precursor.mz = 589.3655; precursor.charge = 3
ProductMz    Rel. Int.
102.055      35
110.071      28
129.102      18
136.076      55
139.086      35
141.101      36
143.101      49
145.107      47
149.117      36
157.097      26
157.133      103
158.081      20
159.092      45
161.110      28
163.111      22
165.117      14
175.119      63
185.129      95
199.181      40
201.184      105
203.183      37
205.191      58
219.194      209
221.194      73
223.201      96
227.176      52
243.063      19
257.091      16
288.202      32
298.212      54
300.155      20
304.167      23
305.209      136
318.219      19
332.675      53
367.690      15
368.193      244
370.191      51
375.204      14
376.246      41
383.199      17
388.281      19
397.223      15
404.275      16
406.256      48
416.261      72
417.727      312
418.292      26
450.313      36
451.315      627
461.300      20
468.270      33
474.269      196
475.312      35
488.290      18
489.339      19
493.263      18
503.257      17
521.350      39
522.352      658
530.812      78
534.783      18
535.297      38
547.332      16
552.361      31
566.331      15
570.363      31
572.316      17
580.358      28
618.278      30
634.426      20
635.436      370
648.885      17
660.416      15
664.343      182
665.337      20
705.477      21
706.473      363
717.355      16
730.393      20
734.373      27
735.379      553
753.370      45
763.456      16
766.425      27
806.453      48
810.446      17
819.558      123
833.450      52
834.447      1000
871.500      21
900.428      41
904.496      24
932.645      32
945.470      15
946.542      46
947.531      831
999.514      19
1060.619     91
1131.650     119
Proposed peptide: (+304.21)-TEEAVLIALAK(+304.21)
Conf.: 99%
Could also be: none in contention
PTMs: an iTRAQ 8-plex tag on the N-terminus and an iTRAQ 8-plex tag on K11; Formula: C66[13C]14H140N18[15N]2O23; Monoisotopic mass: 1765.0811 Da; Precursor error: -3.6 ppm; Share of listed intensity explained: 63%; Protein: RNA methyltransferase (PHATRDRAFT_14068, B7G372); Observed mass: 1765.075 Da; Residues whose order the peaks leave open: none
Peak assignments:
834.447 b5
947.531 b6
522.352 y2
451.315 y1
735.379 b4
635.436 y3
706.473 y4
664.343 b3
305.209 tag ion
819.558 y5
1131.650 b8
157.133 int. IA-CO
185.129 int. IA
1060.619 b7
298.212 int. LIA
227.176 int. LI
806.453 a5
406.256 b1
199.181 int. LI-CO
535.297 b2
102.055 immonium E
932.645 y6
300.155 int. EAV
318.219 y3^2

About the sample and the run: The sample material stems from Phaeodactylum tricornutum. Sample details: material: cells. Proteolytic enzyme: trypsin. Measurements were performed with LTQ Orbitrap Velos as the instrument.